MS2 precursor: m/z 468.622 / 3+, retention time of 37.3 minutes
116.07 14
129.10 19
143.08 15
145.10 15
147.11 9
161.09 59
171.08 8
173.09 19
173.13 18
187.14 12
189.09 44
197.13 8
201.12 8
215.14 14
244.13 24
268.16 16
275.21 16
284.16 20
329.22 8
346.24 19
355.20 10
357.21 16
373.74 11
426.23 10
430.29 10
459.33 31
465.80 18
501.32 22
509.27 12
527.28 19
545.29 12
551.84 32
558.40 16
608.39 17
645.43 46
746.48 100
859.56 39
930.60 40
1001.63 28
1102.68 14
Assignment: TSLTAAITSVLAKK 0.99
Calculated mass: 1402.8395 Da | Explained intensity: 93% | Bond coverage: 12 of 13 | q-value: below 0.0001 | Observed mass: 1402.844 Da | Order taken from the database: T1-S2
What each peak is:
746.48 → y7+
161.09 → a2+
645.43 → y6+
189.09 → b2+
930.60 → y9+
859.56 → y8+
551.84 → y11++
459.33 → y4+
1001.63 → y10+
244.13 → internal TAA
501.32 → y10++
284.16 → b3-H2O+
527.28 → b6-H2O+
129.10 → y1-H2O+
173.09 → internal TA
346.24 → y3+
173.13 → internal SL-CO
465.80 → y9++
608.39 → y12++
558.40 → y5+
275.21 → y2+
357.21 → internal LTAA
143.08 → internal AA
145.10 → internal TA-CO
215.14 → internal LT
1102.68 → y11+
187.14 → internal LT-CO
545.29 → b6+
373.74 → y7++
430.29 → y8++
147.11 → y1+
171.08 → b2-H2O+
201.12 → internal SL
197.13 → internal LT-H2O
329.22 → y3-NH3+

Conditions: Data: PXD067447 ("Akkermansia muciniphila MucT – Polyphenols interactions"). The sample under study is from Akkermansia muciniphila ATCC BAA-835. Conditions of this sample: strain: MucT (ATCC BAA-835); material: cells; medium: basal medium; treatment: vehicle control; time: 12 h. Proteins were proteolysed with trypsin. Instrument: Orbitrap Exploris 480; fragmentation: HCD.